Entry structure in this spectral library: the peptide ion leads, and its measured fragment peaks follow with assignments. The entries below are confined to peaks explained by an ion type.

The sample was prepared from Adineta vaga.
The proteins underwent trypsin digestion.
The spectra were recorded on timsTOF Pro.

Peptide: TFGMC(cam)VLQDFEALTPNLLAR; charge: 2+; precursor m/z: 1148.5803
246.157 <2%> "y2"
306.146 <2%> "b3"
472.326 <3%> "y4"
504.244 <2%> "internal LQDF"
597.218 <3%> "b5"
678.274 <5%> "b6-H2O"
683.420 <42%> "y6"
696.285 <11%> "b6"
781.373 <3%> "a7"
784.467 <34%> "y7"
791.350 <4%> "b7-H2O"
809.370 <10%> "b7"
897.550 <11%> "y8"
919.408 <3%> "b8-H2O"
930.484 <1%> "y16++"
937.424 <7%> "b8"
968.588 <10%> "y9"
1052.457 <3%> "b9"
1097.631 <6%> "y10"
1199.530 <1%> "b10"
1244.702 <3%> "y11"
1328.567 <2%> "b11"
1359.730 <5%> "y12"
1399.601 <2%> "b12"
1487.788 <3%> "y13"
1512.691 <3%> "b13"
1600.877 <2%> "y14"
1613.730 <4%> "b14"
1991.025 <2%> "y17"
2048.035 <4%> "y18"
2296.145 <100%> "prec"
Estimated confidence: secure, 99%